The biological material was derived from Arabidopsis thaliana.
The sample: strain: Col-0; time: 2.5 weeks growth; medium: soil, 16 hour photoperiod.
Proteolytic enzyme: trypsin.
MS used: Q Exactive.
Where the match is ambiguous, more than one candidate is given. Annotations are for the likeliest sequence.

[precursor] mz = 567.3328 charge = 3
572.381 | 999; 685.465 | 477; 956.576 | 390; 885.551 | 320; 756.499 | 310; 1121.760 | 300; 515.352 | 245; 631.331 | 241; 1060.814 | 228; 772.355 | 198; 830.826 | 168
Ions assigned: 515.35 -> y5+, 572.38 -> y6+, 685.47 -> y7+, 756.50 -> y8+, 885.55 -> y9+, 956.58 -> y10+, 631.33 -> b7+
Possible identities:
  GGIGFQAIAEALGLAAIK (fairly high)
Calculated monoisotopic mass: 1698.9669 Da | Mass error: +5.7 ppm | Share of listed intensity explained: 77% | Bonds covered: 7 of 17 | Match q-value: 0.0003 | Precursor neutral mass: 1698.977 Da | Residues whose order the peaks leave open: G1-A7, L14-K18